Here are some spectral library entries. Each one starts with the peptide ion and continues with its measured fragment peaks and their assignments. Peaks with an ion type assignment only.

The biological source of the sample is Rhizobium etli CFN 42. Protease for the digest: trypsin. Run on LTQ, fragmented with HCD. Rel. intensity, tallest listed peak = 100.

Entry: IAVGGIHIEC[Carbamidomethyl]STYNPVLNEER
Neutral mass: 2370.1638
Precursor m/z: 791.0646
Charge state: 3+
m/e	Height [%]	assignment
136.08	30	imm Y
157.13	15	a2
169.13	8	internal PV-CO
175.12	12	y1
185.13	22	b2
197.13	5	internal PV
278.11	6	internal YN
304.16	8	y2
428.73	24	y7^2
433.21	4	y3
547.25	17	y4
610.81	4	b12-H2O^2
648.39	7	b7
660.33	41	y5
759.40	15	y6
761.47	7	b8
839.43	4	y7-NH3
856.46	100	y7
890.52	6	b9
930.94	3	y15^2
953.47	4	y8-NH3
970.50	37	y8
1044.50	4	y18^2
1045.00	5	y18^2 isotope
1050.54	6	b10
1094.03	5	y19^2
1094.53	9	y19^2 isotope
1129.55	4	y20^2
1133.57	13	y9
1137.57	5	b11
1220.61	17	b12-H2O
1238.62	12	b12
1383.68	4	b13-H2O
1401.69	5	b13
1515.74	10	b14
1610.72	4	y13
END
Confidence: firm, 99%

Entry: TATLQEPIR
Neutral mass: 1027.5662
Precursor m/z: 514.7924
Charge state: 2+
m/e	Height [%]	assignment
145.10	54	a2
173.09	38	b2
175.12	31	y1
187.15	24	internal TL-CO
197.13	6	internal TL-H2O
215.14	11	internal TL
242.15	4	internal LQ
256.13	19	b3-H2O
274.14	19	b3
288.20	10	y2
321.68	6	y5^2
368.23	5	y3-NH3
369.21	10	b4-H2O
378.23	5	y6^2
385.26	35	y3
419.74	9	y7-H2O^2
455.26	9	y8-H2O^2
496.29	6	y4-H2O
497.27	7	b5-H2O
505.79	20	precursor-H2O^2
625.33	9	y5-NH3
642.36	100	y5
755.44	51	y6
856.49	92	y7
927.53	7	y8
END
Confidence: firm, 99%

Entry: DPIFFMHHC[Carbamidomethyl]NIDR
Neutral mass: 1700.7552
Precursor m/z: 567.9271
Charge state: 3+
m/e	Height [%]	assignment
110.07	21	imm H
120.08	12	imm F
175.12	31	y1
183.15	17	internal PI-CO
185.09	39	a2
211.14	6	internal PI
213.09	38	b2
267.15	7	internal FF-CO
269.11	7	internal MH
295.15	7	internal FF
326.17	18	b3
407.69	16	y6^2
416.18	6	internal FMH
473.24	6	b4
476.22	33	y7^2
517.27	7	y4
529.58	8	y12^3
529.92	11	y12^3 isotope
541.74	17	y8^2
542.24	19	y8^2 isotope
563.25	5	internal FFMH
615.27	39	y9^2
677.31	26	y5
688.80	100	y10^2
745.35	34	y11^2
814.37	47	y6
951.42	19	y7
1082.47	8	y8
END
Confidence: firm, 99%

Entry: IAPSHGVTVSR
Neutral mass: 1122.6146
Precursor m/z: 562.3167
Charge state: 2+
m/e	Height [%]	assignment
110.07	5	imm H
157.13	8	a2
175.12	6	y1
185.09	2	internal PS
185.13	7	b2
262.15	2	y2
304.14	2	internal PSH-H2O
322.15	2	internal PSH
378.21	30	y7^2
421.73	10	y8^2
461.25	8	y9-H2O^2
462.27	4	y4
470.26	100	y9^2
478.24	2	internal PSHGV
505.78	24	y10^2
553.32	2	precursor-H2O^2
553.82	2	precursor-H2O^2 isotope
618.36	21	y6
755.42	9	y7
842.45	8	y8
939.50	22	y9
END
Confidence: firm, 99%

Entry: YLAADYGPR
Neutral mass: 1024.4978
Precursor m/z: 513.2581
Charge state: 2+
m/e	Height [%]	assignment
136.08	50	imm Y
157.13	24	internal LA-CO
175.12	4	y1
185.13	9	internal LA
249.16	66	a2
255.15	3	y2-NH3
258.11	2	internal AAD
277.16	21	b2
312.17	2	y3-NH3
329.20	4	y3
348.19	5	b3
492.26	27	y4
607.29	10	y5
678.32	20	y6
749.36	100	y7
862.44	13	y8
END
Confidence: firm, 99%